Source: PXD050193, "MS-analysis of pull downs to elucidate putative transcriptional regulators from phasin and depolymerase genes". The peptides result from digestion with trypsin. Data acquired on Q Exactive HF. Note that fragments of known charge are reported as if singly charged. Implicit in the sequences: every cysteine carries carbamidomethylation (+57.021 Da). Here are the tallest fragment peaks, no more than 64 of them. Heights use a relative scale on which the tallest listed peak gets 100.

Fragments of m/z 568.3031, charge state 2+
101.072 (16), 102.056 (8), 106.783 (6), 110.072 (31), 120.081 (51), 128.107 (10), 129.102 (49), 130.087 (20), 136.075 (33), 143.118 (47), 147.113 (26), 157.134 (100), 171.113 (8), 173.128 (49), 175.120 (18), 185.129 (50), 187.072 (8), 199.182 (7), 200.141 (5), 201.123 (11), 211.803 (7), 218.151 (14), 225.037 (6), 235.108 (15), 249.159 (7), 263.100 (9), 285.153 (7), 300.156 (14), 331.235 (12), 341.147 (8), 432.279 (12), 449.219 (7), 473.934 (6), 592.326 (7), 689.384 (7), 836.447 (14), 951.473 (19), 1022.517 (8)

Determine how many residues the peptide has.
The peptide has 10 residues.

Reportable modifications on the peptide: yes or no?
No reportable modification.

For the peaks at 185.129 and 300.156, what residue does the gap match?
That is a gap of 115.027, so it matches aspartate (D) (residue mass 115.027).

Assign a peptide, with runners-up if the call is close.
LADFEQTLAK [confident]

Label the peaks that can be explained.
101.072	immonium Q
102.056	immonium E
120.081	immonium F
129.102	y(1)-H2O
130.087	y(1)-NH3
147.113	y(1)
157.134	a(2)
185.129	b(2)
187.072	int AD
200.141	y(2)-H2O
201.123	y(2)-NH3
218.151	y(2)
300.156	b(3)
331.235	y(3)
432.279	y(4)
689.384	y(6)
836.447	y(7)
951.473	y(8)
1022.517	y(9)

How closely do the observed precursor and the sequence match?
The mass error is -0.4 ppm, as the calculated m/z is 568.3033.

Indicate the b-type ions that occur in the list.
b2 and b3.

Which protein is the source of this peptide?
Valine--tRNA ligase (valS, Q0K841), residues 936 to 945.

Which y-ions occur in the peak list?
y1, y2, y3, y4, y6, y7, y8 and y9.